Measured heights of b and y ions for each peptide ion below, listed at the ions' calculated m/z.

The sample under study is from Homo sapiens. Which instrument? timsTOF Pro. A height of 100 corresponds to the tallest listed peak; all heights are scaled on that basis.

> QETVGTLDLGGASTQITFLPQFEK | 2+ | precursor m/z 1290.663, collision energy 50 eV
258.108 → 47 (b2)
616.294 → 44 (b6)
648.335 → 100 (y5)
729.378 → 31 (b7)
761.419 → 47 (y6)
844.405 → 22 (b8)
908.488 → 26 (y7)
957.489 → 31 (b9)
1009.535 → 28 (y8)
1014.510 → 22 (b10)
1071.532 → 26 (b11)
1122.619 → 26 (y9)
1142.569 → 29 (b12)
1330.649 → 23 (b14)
1566.816 → 27 (y14)
1623.838 → 20 (y15)

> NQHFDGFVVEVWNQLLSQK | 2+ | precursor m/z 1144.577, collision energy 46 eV
362.203 → 87 (y3)
380.168 → 57 (b3)
475.287 → 77 (y4)
527.236 → 77 (b4)
588.372 → 52 (y5)
642.263 → 100 (b5)
716.430 → 44 (y6)
846.353 → 37 (b7)
945.421 → 39 (b8)
1016.552 → 47 (y8)
1044.490 → 56 (b9)
1173.532 → 12 (b10)
1272.601 → 38 (b11)
1343.732 → 26 (y11)
1442.800 → 64 (y12)

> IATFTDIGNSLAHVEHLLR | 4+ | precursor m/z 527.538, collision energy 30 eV
286.176 → 61 (b3)
383.732 → 77 (y6^2+)
452.262 → 89 (y7^2+)
487.780 → 100 (y8^2+)
534.292 → 65 (b5)
538.346 → 79 (y4)
544.322 → 82 (y9^2+)
587.838 → 82 (y10^2+)
649.319 → 39 (b6)
667.389 → 74 (y5)
673.370 → 91 (y12^2+)
729.912 → 88 (y13^2+)
766.457 → 36 (y6)
787.426 → 93 (y14^2+)
903.516 → 69 (y7)
974.553 → 53 (y8)
1020.500 → 41 (b10)
1087.637 → 34 (y9)
1174.669 → 50 (y10)
1345.734 → 58 (y12)